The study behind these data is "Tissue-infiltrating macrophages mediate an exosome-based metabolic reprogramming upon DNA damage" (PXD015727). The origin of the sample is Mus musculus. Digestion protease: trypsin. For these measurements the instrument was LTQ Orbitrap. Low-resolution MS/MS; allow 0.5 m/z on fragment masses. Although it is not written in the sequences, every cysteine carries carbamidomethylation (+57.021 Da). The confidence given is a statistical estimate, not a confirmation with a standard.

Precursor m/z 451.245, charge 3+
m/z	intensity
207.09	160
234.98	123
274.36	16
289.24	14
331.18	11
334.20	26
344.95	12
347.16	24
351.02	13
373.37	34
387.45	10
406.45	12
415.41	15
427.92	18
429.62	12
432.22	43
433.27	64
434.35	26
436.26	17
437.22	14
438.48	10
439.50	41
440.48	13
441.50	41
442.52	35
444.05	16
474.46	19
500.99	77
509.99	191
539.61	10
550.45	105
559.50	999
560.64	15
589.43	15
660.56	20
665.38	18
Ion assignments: 207.09 a2 | 234.98 b2 | 334.20 b3 | 347.16 b6^2 | 500.99 y9-H2O^2 | 509.99 y9^2 | 550.45 y10-H2O^2 | 559.50 y10^2
Sequence: SFVETKADSIVR (prob. 0.99)
Backbone bonds with an ion: 3 of 11; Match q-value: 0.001; From protein: 1-phosphatidylinositol 4,5-bisphosphate phosphodiesterase gamma-2 (Plcg2, Q8CIH5); Residues: 957-968; Taxon: Mus musculus; Observed mass: 1350.713 Da; Residues the ladder does not order: S1-F2, E4-K6, A7-R12